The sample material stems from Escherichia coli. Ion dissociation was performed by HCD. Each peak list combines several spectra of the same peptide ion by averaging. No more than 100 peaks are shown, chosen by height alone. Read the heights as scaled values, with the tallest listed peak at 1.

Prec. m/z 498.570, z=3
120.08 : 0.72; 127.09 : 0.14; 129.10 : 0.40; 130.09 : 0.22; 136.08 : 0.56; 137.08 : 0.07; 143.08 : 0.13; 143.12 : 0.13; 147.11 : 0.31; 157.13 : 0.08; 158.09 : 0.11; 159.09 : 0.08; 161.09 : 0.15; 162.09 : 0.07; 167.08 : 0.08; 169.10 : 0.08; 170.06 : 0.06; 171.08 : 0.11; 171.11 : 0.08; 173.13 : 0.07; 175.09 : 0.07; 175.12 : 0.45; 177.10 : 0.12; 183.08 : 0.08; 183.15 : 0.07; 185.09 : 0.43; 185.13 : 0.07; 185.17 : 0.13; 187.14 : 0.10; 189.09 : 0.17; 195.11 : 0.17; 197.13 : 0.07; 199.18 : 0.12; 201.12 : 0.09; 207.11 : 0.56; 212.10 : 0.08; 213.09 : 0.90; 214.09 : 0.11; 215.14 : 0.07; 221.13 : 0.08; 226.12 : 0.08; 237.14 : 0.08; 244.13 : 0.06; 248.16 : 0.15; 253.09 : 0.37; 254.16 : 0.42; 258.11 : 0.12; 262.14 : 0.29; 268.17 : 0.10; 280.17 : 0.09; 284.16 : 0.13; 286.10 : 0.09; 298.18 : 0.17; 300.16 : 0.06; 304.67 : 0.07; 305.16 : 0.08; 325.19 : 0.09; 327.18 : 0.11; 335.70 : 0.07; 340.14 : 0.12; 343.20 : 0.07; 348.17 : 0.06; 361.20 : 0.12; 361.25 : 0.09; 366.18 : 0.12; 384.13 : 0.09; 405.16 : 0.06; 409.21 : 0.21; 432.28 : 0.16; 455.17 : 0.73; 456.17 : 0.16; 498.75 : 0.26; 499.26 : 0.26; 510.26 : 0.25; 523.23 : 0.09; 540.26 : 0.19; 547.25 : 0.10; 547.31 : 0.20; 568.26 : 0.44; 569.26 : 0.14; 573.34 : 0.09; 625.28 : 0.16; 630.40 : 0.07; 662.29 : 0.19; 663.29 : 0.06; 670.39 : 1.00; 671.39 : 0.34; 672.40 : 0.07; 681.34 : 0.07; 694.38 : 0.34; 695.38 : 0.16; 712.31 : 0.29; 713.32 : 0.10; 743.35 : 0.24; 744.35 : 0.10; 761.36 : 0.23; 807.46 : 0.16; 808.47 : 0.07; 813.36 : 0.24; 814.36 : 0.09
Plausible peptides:
#1 AMHDIITSDTFDK [0.99]
Stretches of unproven order: A1-H3
Peak identities: 120.08 [imm. F], 129.10 [y1-H2O], 130.09 [y1-NH3], 147.11 [y1], 175.09 [a2], 244.13 [y2-H2O], 262.14 [y2], 340.14 [b3], 366.18 [int(HDI)], 384.13 [int(MHD)], 405.16 [int(TSDT)], 409.21 [y3], 455.17 [b4], 456.17 [b4 13C], 510.26 [y4], 540.26 [a5], 568.26 [b5], 569.26 [b5 13C], 625.28 [y5], 681.34 [b6], 712.31 [y6], 713.32 [y6 13C], 813.36 [y7], 814.36 [y7 13C]